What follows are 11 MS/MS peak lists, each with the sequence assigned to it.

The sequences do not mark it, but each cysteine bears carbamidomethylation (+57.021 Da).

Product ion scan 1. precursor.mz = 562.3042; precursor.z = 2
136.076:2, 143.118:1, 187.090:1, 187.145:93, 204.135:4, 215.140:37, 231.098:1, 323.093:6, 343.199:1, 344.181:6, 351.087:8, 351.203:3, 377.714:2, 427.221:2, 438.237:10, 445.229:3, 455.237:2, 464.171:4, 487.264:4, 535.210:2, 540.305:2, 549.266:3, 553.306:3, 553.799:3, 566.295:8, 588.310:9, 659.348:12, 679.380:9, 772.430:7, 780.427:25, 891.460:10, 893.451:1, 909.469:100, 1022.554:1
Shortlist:
1. TIETLQSFGK: 99%
Calculated monoisotopic mass: 1122.5921 Da
Precursor neutral mass: 1122.594 Da
Fragment assignments: [(204.135, "y(2)"), (351.203, "y(3)"), (438.237, "y(4)"), (566.295, "y(5)"), (679.380, "y(6)"), (780.427, "y(7)"), (909.469, "y(8)"), (455.237, "y(8)++"), (1022.554, "y(9)"), (215.140, "b(2)"), (344.181, "b(3)"), (445.229, "b(4)"), (549.266, "y(5)-NH3"), (891.460, "y(8)-H2O"), (427.221, "b(4)-H2O"), (540.305, "b(5)-H2O"), (187.145, "a(2)"), (231.098, "internal ET"), (343.199, "internal TLQ")]

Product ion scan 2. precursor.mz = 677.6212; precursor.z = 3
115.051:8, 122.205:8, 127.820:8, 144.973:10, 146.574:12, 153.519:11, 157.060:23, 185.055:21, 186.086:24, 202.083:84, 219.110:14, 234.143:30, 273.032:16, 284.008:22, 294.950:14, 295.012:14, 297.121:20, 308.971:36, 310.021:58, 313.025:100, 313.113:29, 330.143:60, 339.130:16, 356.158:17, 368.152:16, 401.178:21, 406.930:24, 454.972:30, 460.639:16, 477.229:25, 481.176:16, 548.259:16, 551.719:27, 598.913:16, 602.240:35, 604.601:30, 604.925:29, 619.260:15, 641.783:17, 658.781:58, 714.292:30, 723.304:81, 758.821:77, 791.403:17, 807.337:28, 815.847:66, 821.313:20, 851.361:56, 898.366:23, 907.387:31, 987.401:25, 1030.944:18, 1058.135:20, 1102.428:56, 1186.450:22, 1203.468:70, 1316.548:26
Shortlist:
1. SNQANAELTDDEHENESK: 99%
Calculated monoisotopic mass: 2029.8461 Da
Precursor neutral mass: 2029.842 Da
Fragment assignments: [(234.143, "y(2)"), (477.229, "y(4)"), (987.401, "y(8)"), (1102.428, "y(9)"), (551.719, "y(9)++"), (1203.468, "y(10)"), (602.240, "y(10)++"), (1316.548, "y(11)"), (658.781, "y(11)++"), (723.304, "y(12)++"), (758.821, "y(13)++"), (815.847, "y(14)++"), (851.361, "y(15)++"), (202.083, "b(2)"), (330.143, "b(3)"), (401.178, "b(4)"), (1186.450, "y(10)-NH3"), (714.292, "y(12)-H2O++"), (807.337, "y(14)-NH3++"), (185.055, "b(2)-NH3"), (313.113, "b(3)-NH3"), (186.086, "internal AN")]

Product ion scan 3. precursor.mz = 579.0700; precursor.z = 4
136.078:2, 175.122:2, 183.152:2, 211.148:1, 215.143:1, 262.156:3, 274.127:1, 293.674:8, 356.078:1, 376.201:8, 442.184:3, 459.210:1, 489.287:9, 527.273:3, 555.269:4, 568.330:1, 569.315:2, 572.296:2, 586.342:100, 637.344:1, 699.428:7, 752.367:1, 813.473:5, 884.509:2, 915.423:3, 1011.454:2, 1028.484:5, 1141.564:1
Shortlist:
1. LGIASFGVPEKLGCANLPLNSR: 90%
Calculated monoisotopic mass: 2312.2311 Da
Precursor neutral mass: 2312.251 Da
Fragment assignments: [(175.122, "y(1)"), (262.156, "y(2)"), (376.201, "y(3)"), (489.287, "y(4)"), (586.342, "y(5)"), (293.674, "y(5)++"), (699.428, "y(6)"), (813.473, "y(7)"), (884.509, "y(8)"), (568.330, "y(5)-H2O"), (569.315, "y(5)-NH3"), (183.152, "internal LP-CO"), (211.148, "internal LP"), (459.210, "internal CANL")]

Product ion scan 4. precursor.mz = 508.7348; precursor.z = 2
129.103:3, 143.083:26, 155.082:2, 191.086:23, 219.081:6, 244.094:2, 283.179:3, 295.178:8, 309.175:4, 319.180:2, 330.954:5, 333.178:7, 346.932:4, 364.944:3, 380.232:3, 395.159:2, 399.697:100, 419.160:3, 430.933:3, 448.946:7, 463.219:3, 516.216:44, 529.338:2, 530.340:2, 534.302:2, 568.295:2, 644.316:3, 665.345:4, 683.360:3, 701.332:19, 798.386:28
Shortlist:
1. SMPGKPPGMD: 99%
Calculated monoisotopic mass: 1015.4467 Da
Precursor neutral mass: 1015.455 Da
Fragment assignments: [(419.160, "y(4)"), (516.216, "y(5)"), (644.316, "y(6)"), (701.332, "y(7)"), (798.386, "y(8)"), (399.697, "y(8)++"), (219.081, "b(2)"), (191.086, "a(2)"), (155.082, "internal PG"), (283.179, "internal PGK"), (380.232, "internal PGKP")]

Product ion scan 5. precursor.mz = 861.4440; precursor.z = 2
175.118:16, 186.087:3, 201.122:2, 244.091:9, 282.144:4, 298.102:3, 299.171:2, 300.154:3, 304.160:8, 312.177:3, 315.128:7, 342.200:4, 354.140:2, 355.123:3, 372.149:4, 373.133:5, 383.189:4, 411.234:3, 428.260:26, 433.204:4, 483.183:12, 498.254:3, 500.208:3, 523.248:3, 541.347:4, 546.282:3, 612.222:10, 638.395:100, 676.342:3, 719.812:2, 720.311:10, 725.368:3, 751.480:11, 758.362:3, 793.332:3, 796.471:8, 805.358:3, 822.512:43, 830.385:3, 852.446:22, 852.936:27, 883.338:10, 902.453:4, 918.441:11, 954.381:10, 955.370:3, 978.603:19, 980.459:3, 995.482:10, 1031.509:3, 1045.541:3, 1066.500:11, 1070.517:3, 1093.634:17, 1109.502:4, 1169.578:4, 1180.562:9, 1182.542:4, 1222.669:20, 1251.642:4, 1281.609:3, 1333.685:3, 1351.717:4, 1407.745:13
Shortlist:
1. QDAGQEDGVAIPLPGVR: 99%
Calculated monoisotopic mass: 1720.8744 Da
Precursor neutral mass: 1720.873 Da
Fragment assignments: [(175.118, "y(1)"), (428.260, "y(4)"), (541.347, "y(5)"), (638.395, "y(6)"), (751.480, "y(7)"), (822.512, "y(8)"), (978.603, "y(10)"), (1093.634, "y(11)"), (1222.669, "y(12)"), (1407.745, "y(14)"), (244.091, "b(2)"), (315.128, "b(3)"), (372.149, "b(4)"), (500.208, "b(5)"), (411.234, "y(4)-NH3"), (298.102, "b(3)-NH3"), (354.140, "b(4)-H2O"), (355.123, "b(4)-NH3"), (483.183, "b(5)-NH3"), (612.222, "b(6)-NH3"), (883.338, "b(9)-NH3"), (954.381, "b(10)-NH3"), (852.446, "parent-H2O++"), (852.936, "parent-NH3++"), (186.087, "internal GQ"), (373.133, "internal QED")]

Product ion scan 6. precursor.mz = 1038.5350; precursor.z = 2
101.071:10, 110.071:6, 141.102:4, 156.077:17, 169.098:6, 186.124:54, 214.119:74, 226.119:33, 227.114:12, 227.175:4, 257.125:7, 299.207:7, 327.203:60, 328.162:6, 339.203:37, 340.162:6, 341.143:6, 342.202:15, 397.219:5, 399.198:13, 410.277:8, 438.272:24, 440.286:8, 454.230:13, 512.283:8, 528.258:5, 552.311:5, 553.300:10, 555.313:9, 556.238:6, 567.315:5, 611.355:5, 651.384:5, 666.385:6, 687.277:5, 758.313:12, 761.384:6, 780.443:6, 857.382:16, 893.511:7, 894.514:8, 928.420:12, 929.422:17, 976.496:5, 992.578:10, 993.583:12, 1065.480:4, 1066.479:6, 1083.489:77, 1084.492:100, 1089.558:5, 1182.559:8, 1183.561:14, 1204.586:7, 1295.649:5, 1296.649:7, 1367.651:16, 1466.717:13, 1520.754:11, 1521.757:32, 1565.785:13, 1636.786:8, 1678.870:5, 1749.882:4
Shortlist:
1. NVLLDPQLVPGGGASEMAVAH at M+1: 90%
Calculated monoisotopic mass: 2074.0517 Da
Precursor neutral mass: 2075.055 Da (M+1 peak)
Fragment assignments: [(156.077, "y(1)"), (227.114, "y(2)"), (397.219, "y(4)"), (528.258, "y(5)"), (929.422, "y(10)"), (1083.489, "y(12)"), (1182.559, "y(13)"), (1295.649, "y(14)"), (1520.754, "y(16)"), (214.119, "b(2)"), (327.203, "b(3)"), (440.286, "b(4)"), (555.313, "b(5)"), (893.511, "b(8)"), (992.578, "b(9)"), (1749.882, "b(18)"), (1065.480, "y(12)-H2O"), (186.124, "a(2)"), (299.207, "a(3)"), (226.119, "internal PQ"), (227.175, "internal LL"), (339.203, "internal PQL"), (340.162, "internal PGGGA"), (341.143, "internal DPQ"), (342.202, "internal LLD"), (438.272, "internal PQLV"), (454.230, "internal LDPQ"), (101.071, "immonium Q"), (110.071, "immonium H"), (894.514, "b(8) isotope"), (993.583, "b(9) isotope"), (1066.479, "y(12)-H2O isotope"), (1084.492, "y(12) isotope"), (1183.561, "y(13) isotope"), (1296.649, "y(14) isotope"), (1521.757, "y(16) isotope")]

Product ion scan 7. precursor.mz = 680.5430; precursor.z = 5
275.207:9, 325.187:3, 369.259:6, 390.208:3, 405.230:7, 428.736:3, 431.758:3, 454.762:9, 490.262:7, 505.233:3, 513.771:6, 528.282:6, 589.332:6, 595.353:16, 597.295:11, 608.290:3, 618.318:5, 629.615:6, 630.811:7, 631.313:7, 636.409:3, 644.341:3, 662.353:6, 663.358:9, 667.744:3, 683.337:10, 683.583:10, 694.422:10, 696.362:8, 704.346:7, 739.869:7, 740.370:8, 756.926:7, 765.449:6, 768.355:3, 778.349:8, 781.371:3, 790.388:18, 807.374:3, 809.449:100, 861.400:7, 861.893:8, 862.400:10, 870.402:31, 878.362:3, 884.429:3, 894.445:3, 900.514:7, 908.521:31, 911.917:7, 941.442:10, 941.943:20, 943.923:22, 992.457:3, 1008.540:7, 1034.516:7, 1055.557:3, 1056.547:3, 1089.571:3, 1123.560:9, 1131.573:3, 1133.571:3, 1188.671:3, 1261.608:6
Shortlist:
1. (+43.01)-PNLPRLVRPEVDVMCTAFHDNEETFLKK: 90%
Calculated monoisotopic mass: 3397.6911 Da
Precursor neutral mass: 3397.679 Da
Fragment assignments: [(275.207, "y(2)"), (636.409, "y(5)"), (765.449, "y(6)"), (1008.540, "y(8)"), (1123.560, "y(9)"), (630.811, "y(10)++"), (704.346, "y(11)++"), (739.869, "y(12)++"), (790.388, "y(13)++"), (870.402, "y(14)++"), (861.400, "y(14)-H2O++"), (861.893, "y(14)-NH3++"), (1133.571, "parent+++"), (325.187, "internal NLP"), (369.259, "internal RLV"), (631.313, "y(10)++ isotope"), (740.370, "y(12)++ isotope"), (862.400, "y(14)-NH3++ isotope")]

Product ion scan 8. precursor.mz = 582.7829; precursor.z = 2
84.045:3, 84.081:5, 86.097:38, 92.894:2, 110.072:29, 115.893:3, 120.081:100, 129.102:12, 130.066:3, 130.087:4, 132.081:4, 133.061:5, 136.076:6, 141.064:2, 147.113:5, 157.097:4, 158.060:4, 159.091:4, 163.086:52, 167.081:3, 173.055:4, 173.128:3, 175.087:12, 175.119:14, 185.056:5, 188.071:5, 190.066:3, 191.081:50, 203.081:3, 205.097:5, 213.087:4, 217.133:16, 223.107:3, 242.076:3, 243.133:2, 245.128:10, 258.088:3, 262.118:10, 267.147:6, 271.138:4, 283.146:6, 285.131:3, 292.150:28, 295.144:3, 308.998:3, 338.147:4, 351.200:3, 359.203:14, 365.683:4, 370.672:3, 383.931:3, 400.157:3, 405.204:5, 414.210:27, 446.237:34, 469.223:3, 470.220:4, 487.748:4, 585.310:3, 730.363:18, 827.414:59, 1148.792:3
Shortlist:
1. (+43.01)-FFPFHSPSR: 99%
Calculated monoisotopic mass: 1163.5512 Da
Precursor neutral mass: 1163.551 Da
Fragment assignments: [(175.119, "y(1)"), (359.203, "y(3)"), (446.237, "y(4)"), (292.150, "y(5)++"), (730.363, "y(6)"), (365.683, "y(6)++"), (827.414, "y(7)"), (414.210, "y(7)++"), (487.748, "y(8)++"), (191.081, "b(1)"), (338.147, "b(2)"), (245.128, "y(2)-NH3"), (283.146, "y(5)-H2O++"), (405.204, "y(7)-H2O++"), (163.086, "a(1)"), (110.072, "immonium H"), (120.081, "immonium F")]

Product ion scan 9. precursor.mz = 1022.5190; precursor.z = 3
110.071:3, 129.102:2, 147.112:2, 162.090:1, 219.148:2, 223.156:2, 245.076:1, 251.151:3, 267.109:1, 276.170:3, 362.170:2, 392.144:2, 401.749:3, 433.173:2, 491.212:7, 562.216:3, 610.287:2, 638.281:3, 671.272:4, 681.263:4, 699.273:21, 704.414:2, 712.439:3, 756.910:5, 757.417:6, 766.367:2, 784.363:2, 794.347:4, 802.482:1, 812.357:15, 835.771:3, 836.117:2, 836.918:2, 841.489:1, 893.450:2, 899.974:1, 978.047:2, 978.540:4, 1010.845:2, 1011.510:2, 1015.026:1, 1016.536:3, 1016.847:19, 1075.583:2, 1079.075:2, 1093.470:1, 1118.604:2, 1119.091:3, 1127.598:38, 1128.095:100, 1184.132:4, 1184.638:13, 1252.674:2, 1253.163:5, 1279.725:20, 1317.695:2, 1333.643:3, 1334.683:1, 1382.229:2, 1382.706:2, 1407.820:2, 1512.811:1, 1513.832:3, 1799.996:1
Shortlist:
1. (+42.01)-FNEEHIPDSPFVVPVASPSGDARRLTVS: 90%
Calculated monoisotopic mass: 3064.5254 Da
Precursor neutral mass: 3064.535 Da
Fragment assignments: [(802.482, "y(7)"), (401.749, "y(7)++"), (1512.811, "y(15)"), (756.910, "y(15)++"), (978.047, "y(19)++"), (1079.075, "y(21)++"), (1127.598, "y(22)++"), (1184.132, "y(23)++"), (1252.674, "y(24)++"), (433.173, "b(3)"), (562.216, "b(4)"), (699.273, "b(5)"), (812.357, "b(6)"), (1118.604, "y(22)-H2O++"), (1119.091, "y(22)-NH3++"), (681.263, "b(5)-H2O"), (794.347, "b(6)-H2O"), (1093.470, "b(9)-H2O"), (162.090, "a(1)"), (784.363, "a(6)"), (1016.847, "parent-NH3+++"), (110.071, "immonium H"), (757.417, "y(15)++ isotope"), (978.540, "y(19)++ isotope"), (1128.095, "y(22)++ isotope")]

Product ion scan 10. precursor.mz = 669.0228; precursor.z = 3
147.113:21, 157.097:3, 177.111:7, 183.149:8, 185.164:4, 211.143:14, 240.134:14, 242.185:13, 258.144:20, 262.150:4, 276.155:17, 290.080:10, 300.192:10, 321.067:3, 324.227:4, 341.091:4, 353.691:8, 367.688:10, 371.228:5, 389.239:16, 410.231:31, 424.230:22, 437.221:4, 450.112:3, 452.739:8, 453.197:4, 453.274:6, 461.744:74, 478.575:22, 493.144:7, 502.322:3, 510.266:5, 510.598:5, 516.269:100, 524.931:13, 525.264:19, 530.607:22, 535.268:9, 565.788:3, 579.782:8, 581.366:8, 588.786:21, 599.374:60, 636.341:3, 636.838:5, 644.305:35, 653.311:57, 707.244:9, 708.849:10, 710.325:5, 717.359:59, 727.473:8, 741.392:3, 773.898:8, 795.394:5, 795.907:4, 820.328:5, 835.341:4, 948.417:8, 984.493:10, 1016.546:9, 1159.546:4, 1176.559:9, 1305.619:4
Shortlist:
1. (+43.01)-ISSKLKECCEKPLLEK: 99%
Calculated monoisotopic mass: 2004.0384 Da
Precursor neutral mass: 2004.047 Da
Fragment assignments: [(147.113, "y(1)"), (276.155, "y(2)"), (389.239, "y(3)"), (502.322, "y(4)"), (599.374, "y(5)"), (300.192, "y(5)++"), (727.473, "y(6)"), (1016.546, "y(8)"), (1176.559, "y(9)"), (588.786, "y(9)++"), (1305.619, "y(10)"), (653.311, "y(10)++"), (717.359, "y(11)++"), (773.898, "y(12)++"), (157.097, "b(1)"), (258.144, "y(2)-H2O"), (371.228, "y(3)-H2O"), (581.366, "y(5)-H2O"), (1159.546, "y(9)-NH3"), (579.782, "y(9)-H2O++"), (644.305, "y(10)-H2O++"), (708.849, "y(11)-NH3++"), (183.149, "internal PL-CO"), (211.143, "internal PL"), (242.185, "internal KL"), (290.080, "internal EC"), (321.067, "internal CC"), (324.227, "internal PLL"), (450.112, "internal ECC"), (453.274, "internal PLLE")]

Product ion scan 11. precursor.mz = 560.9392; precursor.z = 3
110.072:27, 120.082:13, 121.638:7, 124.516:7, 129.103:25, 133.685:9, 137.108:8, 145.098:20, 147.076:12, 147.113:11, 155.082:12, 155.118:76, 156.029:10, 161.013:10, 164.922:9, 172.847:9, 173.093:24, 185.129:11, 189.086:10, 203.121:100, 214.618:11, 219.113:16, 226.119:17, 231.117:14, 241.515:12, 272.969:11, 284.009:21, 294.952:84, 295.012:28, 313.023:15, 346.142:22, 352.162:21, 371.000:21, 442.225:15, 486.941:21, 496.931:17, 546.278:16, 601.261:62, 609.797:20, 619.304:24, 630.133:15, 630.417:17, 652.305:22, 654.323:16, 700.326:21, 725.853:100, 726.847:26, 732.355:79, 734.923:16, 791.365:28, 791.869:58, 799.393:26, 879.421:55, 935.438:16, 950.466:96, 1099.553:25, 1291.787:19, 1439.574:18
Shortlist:
1. VMDVHDGKVVSTHEQ: 99%
Calculated monoisotopic mass: 1679.7937 Da
Precursor neutral mass: 1679.796 Da
Fragment assignments: [(147.076, "y(1)"), (601.261, "y(5)"), (700.326, "y(6)"), (799.393, "y(7)"), (1099.553, "y(10)"), (725.853, "y(13)++"), (791.365, "y(14)++"), (231.117, "b(2)"), (346.142, "b(3)"), (609.797, "y(11)-H2O++"), (203.121, "a(2)"), (352.162, "internal DVH"), (110.072, "immonium H")]

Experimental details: Derived from Homo sapiens. Fragmented by HCD.